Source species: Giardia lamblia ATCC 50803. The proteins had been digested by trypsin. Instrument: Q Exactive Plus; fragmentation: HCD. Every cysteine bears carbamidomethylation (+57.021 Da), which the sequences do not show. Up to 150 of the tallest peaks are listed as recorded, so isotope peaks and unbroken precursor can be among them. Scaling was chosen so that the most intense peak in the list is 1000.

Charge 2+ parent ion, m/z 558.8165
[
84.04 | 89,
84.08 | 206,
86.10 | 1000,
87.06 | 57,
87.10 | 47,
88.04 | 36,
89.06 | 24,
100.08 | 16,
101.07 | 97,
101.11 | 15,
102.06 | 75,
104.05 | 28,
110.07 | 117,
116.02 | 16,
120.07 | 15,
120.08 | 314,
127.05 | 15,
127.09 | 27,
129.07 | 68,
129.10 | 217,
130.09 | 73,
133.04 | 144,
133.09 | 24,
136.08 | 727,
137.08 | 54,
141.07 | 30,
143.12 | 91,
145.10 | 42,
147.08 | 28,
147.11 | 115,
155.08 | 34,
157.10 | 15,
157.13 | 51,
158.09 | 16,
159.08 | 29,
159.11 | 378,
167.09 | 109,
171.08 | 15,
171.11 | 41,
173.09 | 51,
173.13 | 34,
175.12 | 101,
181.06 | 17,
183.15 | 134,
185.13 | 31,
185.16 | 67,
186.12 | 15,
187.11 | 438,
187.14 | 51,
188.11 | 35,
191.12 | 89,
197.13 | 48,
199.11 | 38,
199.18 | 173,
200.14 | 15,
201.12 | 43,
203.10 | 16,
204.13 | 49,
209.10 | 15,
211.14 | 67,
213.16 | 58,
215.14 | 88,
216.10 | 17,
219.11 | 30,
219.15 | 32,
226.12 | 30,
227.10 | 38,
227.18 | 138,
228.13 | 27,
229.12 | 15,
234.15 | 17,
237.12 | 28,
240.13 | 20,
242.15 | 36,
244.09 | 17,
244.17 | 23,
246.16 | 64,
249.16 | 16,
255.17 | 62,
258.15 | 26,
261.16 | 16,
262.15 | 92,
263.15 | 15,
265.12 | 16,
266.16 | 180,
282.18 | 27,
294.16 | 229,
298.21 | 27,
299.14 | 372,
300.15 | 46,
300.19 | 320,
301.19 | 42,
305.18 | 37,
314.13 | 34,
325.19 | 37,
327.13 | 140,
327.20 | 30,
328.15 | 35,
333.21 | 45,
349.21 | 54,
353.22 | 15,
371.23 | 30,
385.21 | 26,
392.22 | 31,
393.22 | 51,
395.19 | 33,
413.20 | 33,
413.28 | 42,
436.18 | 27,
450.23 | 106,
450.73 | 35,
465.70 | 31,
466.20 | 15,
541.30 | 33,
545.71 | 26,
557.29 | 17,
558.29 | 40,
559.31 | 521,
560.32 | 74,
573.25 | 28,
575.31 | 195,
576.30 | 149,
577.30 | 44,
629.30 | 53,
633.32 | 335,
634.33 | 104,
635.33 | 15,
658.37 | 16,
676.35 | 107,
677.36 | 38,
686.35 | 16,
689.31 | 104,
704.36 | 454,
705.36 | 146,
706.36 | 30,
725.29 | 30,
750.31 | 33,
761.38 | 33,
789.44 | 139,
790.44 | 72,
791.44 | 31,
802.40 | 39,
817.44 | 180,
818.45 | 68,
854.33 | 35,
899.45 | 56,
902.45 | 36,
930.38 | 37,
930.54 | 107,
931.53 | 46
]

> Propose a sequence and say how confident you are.
1) SVLLAGPSSTGK - 99%

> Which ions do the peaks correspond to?
86.10 immonium L/I, 704.36 y8, 187.11 b2, 159.11 a2, 633.32 y7, 300.19 b3, 129.10 y1-H2O, 84.08 immonium K-NH3, 817.44 y9, 576.30 y6, 705.36 y8 isotope, 147.11 y1, 634.33 y7 isotope, 130.09 y1-NH3, 818.45 y9 isotope, 204.13 y2, 87.10 immonium L/I isotope, 577.30 y6 isotope, 413.28 b4, 301.19 b3 isotope, 305.18 y3, 242.15 internal LAG, 188.11 b2 isotope, 392.22 y4, 226.12 internal AGP, 706.36 y8 2nd isotope, 298.21 internal LLA, 282.18 b3-H2O, 686.35 y8-H2O, 186.12 y2-H2O, 101.11 immonium K, 635.33 y7 2nd isotope

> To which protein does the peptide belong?
RuvB-like helicase (GL50803_009825, A8BGC8, Giardia intestinalis), residues 66 to 77.

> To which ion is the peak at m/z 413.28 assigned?
The ion b4 gives the peak at m/z 413.28; it corresponds to the first 4 residues (SVLL), charge 1+.

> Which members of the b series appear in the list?
b2, b3 and b4.

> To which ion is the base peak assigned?
What appears at m/z 86.10 is immonium L/I, namely the immonium ion of leucine or isoleucine.